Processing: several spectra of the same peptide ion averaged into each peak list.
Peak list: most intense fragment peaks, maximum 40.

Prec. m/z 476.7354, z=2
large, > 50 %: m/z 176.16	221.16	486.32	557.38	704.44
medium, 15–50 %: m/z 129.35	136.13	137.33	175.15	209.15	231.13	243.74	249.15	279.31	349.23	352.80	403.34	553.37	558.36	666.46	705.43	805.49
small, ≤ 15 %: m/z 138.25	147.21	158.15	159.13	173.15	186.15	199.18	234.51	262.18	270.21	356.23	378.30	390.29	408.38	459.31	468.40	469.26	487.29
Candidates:
* FTFAHSSR, probability 99%
Monoisotopic mass: 951.4563 Da
Matched intensity: 66%
Cleavages seen: 7 of 7
Identified fragments:
704.44	y6
557.38	y5
486.32	y4
221.16	a2
243.74	y4²⁺
349.23	y3
175.15	y1
249.15	b2
352.80	y6²⁺
805.49	y7
231.13	b2-H2O
403.34	y7²⁺
705.43	y6 iso1
279.31	y5²⁺
558.36	y5 iso1
378.30	b3-H2O
158.15	y1-NH3
487.29	y4 iso1
262.18	y2

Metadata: Derived from Zea mays. Spectra were acquired by HCD fragmentation. Fragment m/z values are accurate only to about 0.5.